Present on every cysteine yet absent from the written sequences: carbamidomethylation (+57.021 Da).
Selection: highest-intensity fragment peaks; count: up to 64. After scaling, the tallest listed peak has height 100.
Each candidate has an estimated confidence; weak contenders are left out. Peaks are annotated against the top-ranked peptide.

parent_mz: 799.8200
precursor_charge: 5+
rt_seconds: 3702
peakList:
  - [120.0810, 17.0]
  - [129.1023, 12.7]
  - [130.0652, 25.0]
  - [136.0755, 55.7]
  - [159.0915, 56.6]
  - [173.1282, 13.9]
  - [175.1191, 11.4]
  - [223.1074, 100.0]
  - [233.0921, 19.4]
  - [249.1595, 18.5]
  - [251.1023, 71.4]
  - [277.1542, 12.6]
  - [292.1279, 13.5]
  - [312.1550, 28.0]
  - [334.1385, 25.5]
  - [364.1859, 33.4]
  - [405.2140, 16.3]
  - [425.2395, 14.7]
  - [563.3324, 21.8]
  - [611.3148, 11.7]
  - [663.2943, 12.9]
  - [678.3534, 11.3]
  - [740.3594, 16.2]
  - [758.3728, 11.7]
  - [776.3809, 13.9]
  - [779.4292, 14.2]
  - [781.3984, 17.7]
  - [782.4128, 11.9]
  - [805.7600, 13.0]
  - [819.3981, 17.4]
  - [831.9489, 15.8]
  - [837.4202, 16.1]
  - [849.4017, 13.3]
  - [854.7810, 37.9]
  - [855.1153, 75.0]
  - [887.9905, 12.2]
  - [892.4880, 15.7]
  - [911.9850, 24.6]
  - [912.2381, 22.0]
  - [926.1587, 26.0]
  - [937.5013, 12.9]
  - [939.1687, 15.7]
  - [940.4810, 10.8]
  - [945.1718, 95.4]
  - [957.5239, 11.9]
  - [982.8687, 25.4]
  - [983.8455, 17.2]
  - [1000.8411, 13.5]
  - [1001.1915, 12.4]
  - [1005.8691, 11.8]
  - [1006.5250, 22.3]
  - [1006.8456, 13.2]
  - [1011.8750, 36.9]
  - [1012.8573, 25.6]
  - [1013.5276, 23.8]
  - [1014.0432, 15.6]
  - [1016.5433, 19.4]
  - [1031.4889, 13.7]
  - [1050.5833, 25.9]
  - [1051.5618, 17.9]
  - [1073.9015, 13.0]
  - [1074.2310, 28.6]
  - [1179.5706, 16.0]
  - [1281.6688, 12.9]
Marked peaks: 175.1191 is y1 | 563.3324 is y4 | 678.3534 is y5 | 1179.5706 is y10 | 837.4202 is y14 2+ | 1051.5618 is y18 2+ | 805.7600 is y21 3+ | 1281.6688 is y22 2+ | 854.7810 is y22 3+ | 892.4880 is y23 3+ | 926.1587 is y24 3+ | 945.1718 is y25 3+ | 982.8687 is y26 3+ | 1011.8750 is y27 3+ | 1073.9015 is y28 3+ | 251.1023 is b2 | 663.2943 is b6 | 776.3809 is b7 | 233.0921 is b2-H2O | 334.1385 is b3-H2O | 758.3728 is b7-H2O | 1031.4889 is b9-H2O | 223.1074 is a2 | 312.1550 is internal PVD | 425.2395 is internal PVDI | 120.0810 is F immonium | 136.0755 is Y immonium | 159.0915 is W immonium | 855.1153 is y22 3+ iso1 | 1074.2310 is y28 3+ iso1
Shortlist:
- YSTPVDIWSIGTIFAELATKKPLFHGDSEIDQLFR - high
Mods: none
Molecular formula: C186H280N44O54
Calculated mass: 3994.0517 Da
Intensity explained: 61%
Bond coverage: 16 of 34
From protein: Cyclin-dependent kinase 1 (CDK1, P06493)
Organism: Homo sapiens
Neutral mass: 3994.064 Da

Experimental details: The sample was sourced from Homo sapiens. Protease used: trypsin. Method used for fragmentation: HCD.